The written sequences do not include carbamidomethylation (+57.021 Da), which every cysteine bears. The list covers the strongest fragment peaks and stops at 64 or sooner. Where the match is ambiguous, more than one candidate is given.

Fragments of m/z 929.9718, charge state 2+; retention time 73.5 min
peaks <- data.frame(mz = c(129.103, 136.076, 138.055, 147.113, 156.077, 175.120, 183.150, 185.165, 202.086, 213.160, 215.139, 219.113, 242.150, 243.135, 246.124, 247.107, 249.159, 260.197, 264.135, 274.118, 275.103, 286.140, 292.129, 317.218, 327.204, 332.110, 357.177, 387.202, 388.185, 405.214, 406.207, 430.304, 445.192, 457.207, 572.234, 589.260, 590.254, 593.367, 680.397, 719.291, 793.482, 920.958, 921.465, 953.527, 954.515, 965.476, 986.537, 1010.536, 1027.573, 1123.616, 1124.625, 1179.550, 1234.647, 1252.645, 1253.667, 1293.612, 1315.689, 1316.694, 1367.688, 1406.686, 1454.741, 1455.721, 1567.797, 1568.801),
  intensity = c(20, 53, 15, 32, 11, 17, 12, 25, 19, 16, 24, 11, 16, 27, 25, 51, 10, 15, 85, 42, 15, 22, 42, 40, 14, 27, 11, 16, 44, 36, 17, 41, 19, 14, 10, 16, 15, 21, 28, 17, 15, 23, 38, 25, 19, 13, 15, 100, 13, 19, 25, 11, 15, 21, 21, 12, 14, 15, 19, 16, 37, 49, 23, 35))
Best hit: QYLSDELGCLSYLGLK
How sure: 0.99
Theoretical neutral mass: 1857.9183 Da | Precursor mass error: +5.8 ppm | Matched intensity: 61% | Bonds covered: 12 of 15 | Residues the ladder does not order: Q1-Y2, D5-E6, G8-C9
Labelled peaks: y9 (1010.536) | a2 (264.135) | Y immonium (136.076) | b3-NH3 (388.185) | b2-H2O (274.118) | b2 (292.129) | y4 (430.304) | y3 (317.218) | p-H2O 2+ iso1 (921.465) | b3 (405.214) | y14 iso1 (1568.801) | y1 (147.113) | y6 (680.397) | int. SDE (332.110) | int. EL (243.135) | y10 iso1 (1124.625) | int. EL-CO (215.139) | p-H2O 2+ (920.958) | y14 (1567.797) | y5 (593.367) | y1-H2O (129.103) | y10 (1123.616) | y12 (1367.688) | int. LSDE (445.192) | b6-NH3 (719.291) | b3-H2O (387.202) | b5-H2O (589.260) | b2-NH3 (275.103) | y2 (260.197) | y7 (793.482) | y11-H2O (1234.647)

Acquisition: Digestion of the proteins employed trypsin. Fragment ions were generated by HCD.